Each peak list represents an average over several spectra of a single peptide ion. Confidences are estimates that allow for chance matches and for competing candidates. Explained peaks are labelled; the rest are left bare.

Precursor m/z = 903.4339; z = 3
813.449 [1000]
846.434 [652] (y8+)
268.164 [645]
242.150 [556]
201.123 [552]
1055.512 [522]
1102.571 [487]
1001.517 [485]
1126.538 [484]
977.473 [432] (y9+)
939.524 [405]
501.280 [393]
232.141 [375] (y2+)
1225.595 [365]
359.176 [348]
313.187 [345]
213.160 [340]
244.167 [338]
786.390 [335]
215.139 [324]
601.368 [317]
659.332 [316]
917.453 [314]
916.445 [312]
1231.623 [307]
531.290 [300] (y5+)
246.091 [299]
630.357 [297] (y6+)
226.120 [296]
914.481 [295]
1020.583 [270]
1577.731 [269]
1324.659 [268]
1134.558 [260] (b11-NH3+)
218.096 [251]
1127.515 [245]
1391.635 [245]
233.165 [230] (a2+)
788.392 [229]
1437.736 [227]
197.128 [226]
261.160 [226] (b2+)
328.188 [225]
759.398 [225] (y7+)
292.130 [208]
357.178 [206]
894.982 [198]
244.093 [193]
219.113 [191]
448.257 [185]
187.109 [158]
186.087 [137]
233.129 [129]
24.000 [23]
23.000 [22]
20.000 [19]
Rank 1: LFQGLSVGGEYGTSATYMSEVAVEGR (90%)
Modifications: none; Formula: C118H182N30O41S; Monoisotopic mass: 2707.2799 Da; Explained intensity: 17%; Species: Escherichia coli

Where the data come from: Taxon: Escherichia coli. Fragmentation by HCD.